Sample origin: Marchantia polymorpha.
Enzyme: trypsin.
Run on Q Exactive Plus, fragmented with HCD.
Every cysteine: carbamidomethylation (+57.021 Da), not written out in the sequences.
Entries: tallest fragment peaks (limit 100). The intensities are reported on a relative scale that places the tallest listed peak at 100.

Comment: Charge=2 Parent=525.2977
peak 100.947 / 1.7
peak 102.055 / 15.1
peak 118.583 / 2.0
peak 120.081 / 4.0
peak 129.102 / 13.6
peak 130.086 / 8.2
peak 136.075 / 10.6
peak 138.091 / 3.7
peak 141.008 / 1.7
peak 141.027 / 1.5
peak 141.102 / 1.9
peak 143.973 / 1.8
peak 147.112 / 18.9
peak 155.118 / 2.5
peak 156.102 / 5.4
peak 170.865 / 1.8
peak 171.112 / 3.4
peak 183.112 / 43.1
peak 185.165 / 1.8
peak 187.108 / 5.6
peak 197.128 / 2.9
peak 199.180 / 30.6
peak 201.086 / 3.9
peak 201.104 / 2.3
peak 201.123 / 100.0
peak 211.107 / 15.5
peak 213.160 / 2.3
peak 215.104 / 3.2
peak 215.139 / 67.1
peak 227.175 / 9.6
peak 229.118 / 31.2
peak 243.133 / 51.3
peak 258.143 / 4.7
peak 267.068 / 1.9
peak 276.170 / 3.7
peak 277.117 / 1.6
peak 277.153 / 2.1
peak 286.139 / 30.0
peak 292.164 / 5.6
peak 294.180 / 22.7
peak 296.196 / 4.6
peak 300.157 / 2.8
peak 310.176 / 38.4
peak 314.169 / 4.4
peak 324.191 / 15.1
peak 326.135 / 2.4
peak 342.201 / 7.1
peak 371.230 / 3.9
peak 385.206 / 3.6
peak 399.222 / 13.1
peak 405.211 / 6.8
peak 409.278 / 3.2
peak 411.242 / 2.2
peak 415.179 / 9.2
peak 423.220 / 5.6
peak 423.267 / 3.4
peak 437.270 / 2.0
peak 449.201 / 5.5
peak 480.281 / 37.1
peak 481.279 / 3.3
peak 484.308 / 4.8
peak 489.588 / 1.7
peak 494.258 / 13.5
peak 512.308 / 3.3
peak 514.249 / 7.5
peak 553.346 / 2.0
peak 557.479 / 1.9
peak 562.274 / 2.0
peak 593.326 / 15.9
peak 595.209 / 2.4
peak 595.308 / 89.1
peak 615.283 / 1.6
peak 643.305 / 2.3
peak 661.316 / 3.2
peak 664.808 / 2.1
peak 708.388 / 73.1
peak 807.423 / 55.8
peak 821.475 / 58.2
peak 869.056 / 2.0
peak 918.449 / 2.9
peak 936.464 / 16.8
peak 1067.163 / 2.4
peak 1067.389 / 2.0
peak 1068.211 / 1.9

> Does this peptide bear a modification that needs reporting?
No modifications to list.

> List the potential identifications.
EVLIDGLYK, probability 0.99

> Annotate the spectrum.
102.06  a1
129.10  y1-H2O
130.09  y1-NH3
136.08  Y immonium
147.11  y1
171.11  internal-GL
185.17  internal-VL-CO
199.18  internal-LI-CO
201.12  a2
211.11  b2-H2O
213.16  internal-VL
227.18  internal-LI
229.12  b2
277.15  internal-LY
286.14  internal-IDG
292.16  y2-H2O
310.18  y2
324.19  b3-H2O
342.20  b3
399.22  internal-LIDG
411.24  y7^2+
449.20  internal-DGLY
480.28  y4
595.31  y5
708.39  y6
821.48  y7
Probable second peptide in the scan: LEVDVAEFK (2+, m/z 525.28): b2 243.13, y2 294.18, y3 423.22, y4 494.26, y5 593.33, y7 807.42, y8 936.46